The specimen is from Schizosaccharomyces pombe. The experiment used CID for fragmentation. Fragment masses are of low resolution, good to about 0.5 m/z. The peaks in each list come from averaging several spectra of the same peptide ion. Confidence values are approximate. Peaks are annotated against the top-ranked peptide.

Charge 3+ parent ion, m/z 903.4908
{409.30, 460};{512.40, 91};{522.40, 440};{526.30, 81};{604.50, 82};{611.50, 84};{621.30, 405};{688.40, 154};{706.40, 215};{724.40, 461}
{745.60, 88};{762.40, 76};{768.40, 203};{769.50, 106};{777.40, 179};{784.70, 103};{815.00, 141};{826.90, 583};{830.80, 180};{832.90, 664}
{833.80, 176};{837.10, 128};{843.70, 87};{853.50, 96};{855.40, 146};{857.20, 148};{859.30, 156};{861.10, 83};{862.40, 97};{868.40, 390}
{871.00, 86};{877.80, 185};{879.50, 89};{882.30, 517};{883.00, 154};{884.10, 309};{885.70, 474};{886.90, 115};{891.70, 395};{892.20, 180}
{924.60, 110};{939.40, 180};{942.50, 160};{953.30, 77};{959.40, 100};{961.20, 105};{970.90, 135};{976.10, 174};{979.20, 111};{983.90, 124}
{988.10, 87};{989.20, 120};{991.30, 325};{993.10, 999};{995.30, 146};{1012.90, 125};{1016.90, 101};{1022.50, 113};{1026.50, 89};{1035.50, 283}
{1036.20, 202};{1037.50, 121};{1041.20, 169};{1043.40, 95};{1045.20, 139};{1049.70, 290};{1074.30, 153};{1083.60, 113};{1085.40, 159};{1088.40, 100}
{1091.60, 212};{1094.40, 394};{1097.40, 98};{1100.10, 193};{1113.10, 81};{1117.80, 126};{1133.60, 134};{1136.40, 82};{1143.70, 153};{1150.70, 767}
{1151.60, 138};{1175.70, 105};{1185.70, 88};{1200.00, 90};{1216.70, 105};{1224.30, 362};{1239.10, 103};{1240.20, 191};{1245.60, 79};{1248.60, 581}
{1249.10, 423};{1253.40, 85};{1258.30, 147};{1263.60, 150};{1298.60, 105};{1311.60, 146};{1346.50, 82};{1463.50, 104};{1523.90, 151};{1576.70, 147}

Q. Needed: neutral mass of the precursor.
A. Take the m/z, subtract 1.00728, multiply what remains by 3, and you get 2707.451 Da.

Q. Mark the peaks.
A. y3 +M[Oxidation]SR (409.30); y4 +I (522.40); y5 +V (621.30); y6 +F (768.40); y7 +S (855.40); y8 +S (942.50); y10 +NE (1185.70); y11 +L (1298.60); y17²⁺ (993.10); y18²⁺ +I (1049.70); y19²⁺ +T (1100.10); y20²⁺ +S (1143.70); y22²⁺ +PL (1248.60); b6 (611.50); b7 +I (724.40); b10 +PES (1037.50); b14 (1523.90); b14²⁺ (762.40); b16²⁺ +NE (884.10); b20²⁺ (1094.40); b22²⁺ +IM[Oxidation] (1224.30); b12-H2O (1245.60); b7-H2O or b13²⁺ (706.40); b11 or b21²⁺ (1150.70); y6 13C (769.50)

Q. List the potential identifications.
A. VLPLSTIPESILFLNESSFVIM[Oxidation]SR, probability 0.99

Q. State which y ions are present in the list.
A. y3, y4, y5, y6, y7, y8, y10, y11, y17, y18, y19, y20 and y22.

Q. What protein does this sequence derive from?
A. Shk1 kinase-binding protein 15 (skb15, O74453), residues 157 to 180.

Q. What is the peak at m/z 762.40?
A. At m/z 762.40: b14²⁺, corresponding to the first 14 residues (VLPLSTIPESILFL), charge 2+.

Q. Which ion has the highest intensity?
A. Identity of m/z 993.10: y17²⁺ - the last 17 residues (PESILFLNESSFVIMSR), charge 2+.